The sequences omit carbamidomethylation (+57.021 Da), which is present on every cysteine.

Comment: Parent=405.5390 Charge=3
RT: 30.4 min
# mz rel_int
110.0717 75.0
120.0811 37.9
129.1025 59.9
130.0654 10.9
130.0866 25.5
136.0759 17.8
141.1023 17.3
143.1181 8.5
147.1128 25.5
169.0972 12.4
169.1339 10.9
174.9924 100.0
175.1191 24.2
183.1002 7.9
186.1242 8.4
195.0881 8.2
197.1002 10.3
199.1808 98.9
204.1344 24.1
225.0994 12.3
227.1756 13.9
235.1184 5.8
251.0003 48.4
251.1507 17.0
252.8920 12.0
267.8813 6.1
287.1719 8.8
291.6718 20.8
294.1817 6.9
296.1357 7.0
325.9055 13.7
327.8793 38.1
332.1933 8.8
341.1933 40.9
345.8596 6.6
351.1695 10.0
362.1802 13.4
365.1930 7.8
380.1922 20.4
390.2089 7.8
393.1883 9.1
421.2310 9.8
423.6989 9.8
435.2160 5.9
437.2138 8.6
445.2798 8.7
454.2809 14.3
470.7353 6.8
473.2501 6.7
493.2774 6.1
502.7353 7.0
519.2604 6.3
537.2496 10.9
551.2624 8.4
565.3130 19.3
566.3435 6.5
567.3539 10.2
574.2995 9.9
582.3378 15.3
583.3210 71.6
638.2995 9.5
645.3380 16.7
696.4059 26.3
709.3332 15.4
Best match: LPASHATWM(+15.99)GK
Assignment confidence: 99%
Modified residues: oxidation on M9; Theoretical neutral mass: 1213.5914 Da; Error: +3.1 ppm; Matched intensity: 28%; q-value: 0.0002; Protein: Xaa-Pro dipeptidase (PEPD, P12955); Residues: 100-110; Taxon: Homo sapiens; Residues the ladder does not order: A3-S4
Fragment matches:
  147.1128 y1
  204.1344 y2
  351.1695 y3
  537.2496 y4
  638.2995 y5
  709.3332 y6
  423.6989 y7++
  502.7353 y9++
  551.2624 y10++
  129.1025 y1-H2O
  130.0866 y1-NH3
  186.1242 y2-H2O
  287.1719 y3-CH4SO
  473.2501 y4-CH4SO
  574.2995 y5-CH4SO
  645.3380 y6-CH4SO
  470.7353 y9-CH4SO++
  519.2604 y10-CH4SO++
  110.0717 imm. H

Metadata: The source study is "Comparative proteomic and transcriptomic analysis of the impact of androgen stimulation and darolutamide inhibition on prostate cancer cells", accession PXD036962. Taxon: Homo sapiens. Recorded for this sample: strain: VCaP; material: prostate cancer cell line. The peptides result from digestion with trypsin. Precursors were fragmented using HCD; instrument: Q Exactive Plus.